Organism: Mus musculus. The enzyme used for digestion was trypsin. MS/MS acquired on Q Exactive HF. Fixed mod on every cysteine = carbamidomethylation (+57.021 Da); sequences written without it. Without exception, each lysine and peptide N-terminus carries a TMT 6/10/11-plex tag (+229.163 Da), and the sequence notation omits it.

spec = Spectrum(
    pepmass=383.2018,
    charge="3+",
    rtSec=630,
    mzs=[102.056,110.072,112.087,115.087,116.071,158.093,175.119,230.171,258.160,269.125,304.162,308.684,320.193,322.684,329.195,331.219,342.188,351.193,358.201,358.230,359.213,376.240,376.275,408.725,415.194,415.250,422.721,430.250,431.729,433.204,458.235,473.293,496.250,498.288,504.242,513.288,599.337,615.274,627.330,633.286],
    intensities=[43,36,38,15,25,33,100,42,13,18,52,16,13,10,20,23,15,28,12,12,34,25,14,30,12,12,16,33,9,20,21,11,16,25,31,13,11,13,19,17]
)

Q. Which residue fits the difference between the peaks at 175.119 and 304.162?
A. For a gap of 129.043, the match is glutamate (E), with residue mass 129.043.

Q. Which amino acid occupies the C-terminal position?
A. It is arginine (R).

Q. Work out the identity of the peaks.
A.
  175.12 y1 +R
  304.16 y2 +E
  433.20 y3 +E
  504.24 y4 +A
  633.29 y5 +E
  359.21 b1 +E
  258.16 b2(2+) +R
  322.68 b3(2+) +E
  358.20 b4(2+) +A
  422.72 b5(2+) +E
  158.09 y1-NH3
  415.19 y3-H2O
  615.27 y5-H2O
  498.29 b2-NH3
  627.33 b3-NH3
  331.22 a1
  102.06 imm(E)
  112.09 imm(R-NH3)
  230.17 whole tag

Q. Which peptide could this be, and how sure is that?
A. EREAEER
Probability: 99%

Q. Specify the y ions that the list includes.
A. y1, y2, y3, y4 and y5.

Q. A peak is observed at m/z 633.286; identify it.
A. Assignment for m/z 633.286: y5, i.e. the last 5 residues (EAEER), charge 1+.

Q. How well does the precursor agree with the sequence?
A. Theory gives m/z 383.2017; the error is then +0.3 ppm.

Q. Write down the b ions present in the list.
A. b1, b2, b3, b4 and b5.